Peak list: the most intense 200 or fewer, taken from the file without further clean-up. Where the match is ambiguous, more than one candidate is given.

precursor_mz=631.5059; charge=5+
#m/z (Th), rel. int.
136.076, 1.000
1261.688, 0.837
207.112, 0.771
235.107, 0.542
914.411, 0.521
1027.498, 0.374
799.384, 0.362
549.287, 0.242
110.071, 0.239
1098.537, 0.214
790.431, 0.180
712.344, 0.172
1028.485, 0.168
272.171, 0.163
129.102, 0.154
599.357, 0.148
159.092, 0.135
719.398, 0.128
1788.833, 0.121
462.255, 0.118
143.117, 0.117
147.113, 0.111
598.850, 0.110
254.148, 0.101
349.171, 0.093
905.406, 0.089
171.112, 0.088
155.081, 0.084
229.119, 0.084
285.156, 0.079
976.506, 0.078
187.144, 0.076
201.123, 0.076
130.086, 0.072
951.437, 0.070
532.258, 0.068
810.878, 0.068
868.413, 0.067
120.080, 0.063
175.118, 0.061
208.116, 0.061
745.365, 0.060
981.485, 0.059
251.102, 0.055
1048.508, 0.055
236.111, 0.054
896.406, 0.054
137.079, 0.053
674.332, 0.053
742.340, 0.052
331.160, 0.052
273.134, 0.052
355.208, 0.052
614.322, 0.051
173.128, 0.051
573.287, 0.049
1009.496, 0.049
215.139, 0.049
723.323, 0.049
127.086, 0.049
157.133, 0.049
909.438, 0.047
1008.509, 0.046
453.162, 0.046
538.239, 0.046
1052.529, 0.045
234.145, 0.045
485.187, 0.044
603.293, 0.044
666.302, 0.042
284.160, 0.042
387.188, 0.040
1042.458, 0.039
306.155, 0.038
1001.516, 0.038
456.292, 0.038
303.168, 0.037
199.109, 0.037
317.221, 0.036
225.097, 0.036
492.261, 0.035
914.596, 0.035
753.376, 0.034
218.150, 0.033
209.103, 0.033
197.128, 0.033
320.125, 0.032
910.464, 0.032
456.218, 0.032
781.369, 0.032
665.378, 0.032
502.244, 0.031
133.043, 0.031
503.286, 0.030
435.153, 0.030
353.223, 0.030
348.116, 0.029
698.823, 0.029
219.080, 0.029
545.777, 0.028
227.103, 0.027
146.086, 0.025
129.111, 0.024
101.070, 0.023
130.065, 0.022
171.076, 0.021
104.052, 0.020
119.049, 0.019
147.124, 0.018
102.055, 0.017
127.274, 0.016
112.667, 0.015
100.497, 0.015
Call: VWDHQGVELTSIPAHSGPISHC(+57.02)AAAMEPR
How sure: 90%
Modified residues: carbamidomethylation on C22
Calculated mass: 3152.4920 Da
Error: +0.3 ppm
Matched intensity: 14%
Backbone bonds with an ion: 16 of 28
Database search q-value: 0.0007
Precursor neutral mass: 3152.493 Da
Residues the ladder does not order: V1-H4, V7-E8, L9-I12, P13-A14, G17-S20, M26-E27
Assigned peaks: 175.12 (y1), 272.17 (y2), 532.26 (y4), 603.29 (y5), 674.33 (y6), 745.37 (y7), 905.41 (y8), 1042.46 (y9), 698.82 (y13^2), 742.34 (y14^2), 810.88 (y15^2), 1788.83 (y17), 538.24 (b4), 666.30 (b5), 723.32 (b6), 951.44 (b8), 101.07 (Q immonium), 102.06 (E immonium), 104.05 (M immonium), 110.07 (H immonium), 133.04 (C(cam) immonium), 159.09 (W immonium)

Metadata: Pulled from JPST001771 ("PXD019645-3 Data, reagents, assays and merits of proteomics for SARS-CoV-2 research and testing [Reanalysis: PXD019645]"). Sample conditions: material: cells. Protease: trypsin. The peptides were measured on Orbitrap Fusion Lumos.